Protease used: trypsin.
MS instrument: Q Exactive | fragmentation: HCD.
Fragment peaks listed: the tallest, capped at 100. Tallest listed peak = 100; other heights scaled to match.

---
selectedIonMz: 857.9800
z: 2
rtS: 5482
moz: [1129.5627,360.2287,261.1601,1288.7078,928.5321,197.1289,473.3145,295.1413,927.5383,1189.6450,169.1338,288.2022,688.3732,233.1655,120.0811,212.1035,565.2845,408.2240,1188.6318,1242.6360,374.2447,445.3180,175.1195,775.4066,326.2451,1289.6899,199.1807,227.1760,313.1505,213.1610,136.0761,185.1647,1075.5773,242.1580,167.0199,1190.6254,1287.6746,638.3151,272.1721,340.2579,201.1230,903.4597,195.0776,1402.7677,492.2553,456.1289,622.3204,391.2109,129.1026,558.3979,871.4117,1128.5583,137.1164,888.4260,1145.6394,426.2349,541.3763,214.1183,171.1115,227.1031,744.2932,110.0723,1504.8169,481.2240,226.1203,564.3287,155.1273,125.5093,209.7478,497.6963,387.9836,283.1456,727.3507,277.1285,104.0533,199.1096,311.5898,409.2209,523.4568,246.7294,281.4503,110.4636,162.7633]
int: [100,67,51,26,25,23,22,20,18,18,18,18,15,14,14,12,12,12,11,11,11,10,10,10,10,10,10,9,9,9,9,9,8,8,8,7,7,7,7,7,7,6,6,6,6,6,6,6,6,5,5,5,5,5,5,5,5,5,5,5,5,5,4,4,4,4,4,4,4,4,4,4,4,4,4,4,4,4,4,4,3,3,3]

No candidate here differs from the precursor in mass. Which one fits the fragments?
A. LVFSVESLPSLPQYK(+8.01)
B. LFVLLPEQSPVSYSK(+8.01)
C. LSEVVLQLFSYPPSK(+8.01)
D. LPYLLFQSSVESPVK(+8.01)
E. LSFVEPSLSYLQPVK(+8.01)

Selected: B, LFVLLPEQSPVSYSK(+8.01). b and y ions that find a matching peak: 3 for A, 12 for B, 3 for C, 2 for D and 2 for E.

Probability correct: 99%
Explained peaks: 1129.56 y10; 360.23 b3; 261.16 b2; 473.31 b4; 295.14 internal QSP-H2O; 688.37 y6; 233.17 a2; 120.08 Imm-F; 565.28 y10²⁺; 1242.64 y11; 445.32 a4; 775.41 y7; 326.25 internal VLL; 313.15 internal QSP; 136.08 Imm-Y; 242.16 y2; 638.32 internal PEQSPV; 903.46 y8; 492.26 y4; 137.12 y1-H2O; 155.13 y1